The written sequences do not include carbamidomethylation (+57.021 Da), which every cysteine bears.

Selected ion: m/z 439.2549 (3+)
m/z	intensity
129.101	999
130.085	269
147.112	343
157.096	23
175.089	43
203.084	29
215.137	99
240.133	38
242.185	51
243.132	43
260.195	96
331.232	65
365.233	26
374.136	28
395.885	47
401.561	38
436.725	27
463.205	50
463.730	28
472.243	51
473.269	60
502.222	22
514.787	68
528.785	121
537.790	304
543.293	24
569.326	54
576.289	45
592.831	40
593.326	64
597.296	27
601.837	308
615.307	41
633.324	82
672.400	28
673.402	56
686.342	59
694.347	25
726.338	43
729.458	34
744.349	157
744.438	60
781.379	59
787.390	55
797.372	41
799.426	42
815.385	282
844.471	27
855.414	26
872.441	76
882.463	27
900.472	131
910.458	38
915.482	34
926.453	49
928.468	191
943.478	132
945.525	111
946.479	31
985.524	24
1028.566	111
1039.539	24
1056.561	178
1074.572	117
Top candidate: IKETDRLEALK
Probability correct: 98%
Also possible: -
Mods: none | Monoisotopic mass: 1314.7507 Da | Explained intensity: 57% | Protein: 3-phosphoshikimate 1-carboxyvinyltransferase (aroA, A5FMM6) | Residues the ladder does not order: T4-D5, R6-E8
Peak assignments:
mz,ion
147.112,y1
260.195,y2
331.232,y3
729.458,y6
365.233,y6(2+)
945.525,y8
473.269,y8(2+)
1074.572,y9
537.790,y9(2+)
601.837,y10(2+)
401.561,y10(3+)
242.185,b2
985.524,b8
1056.561,b9
528.785,b9(2+)
129.101,y1-18
130.085,y1-17
592.831,y10-18(2+)
593.326,y10-17(2+)
1039.539,b9-17
1028.566,a9
502.222,ETDR internal

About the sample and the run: Sample species: Flavobacterium johnsoniae UW101. Recorded for this sample: strain: UW101; material: soluble fraction; extract: SDS-PAGE gel bands, trypsin digest. Proteins were subjected to digestion with trypsin. Tandem mass spectra were obtained on Orbitrap Fusion Lumos.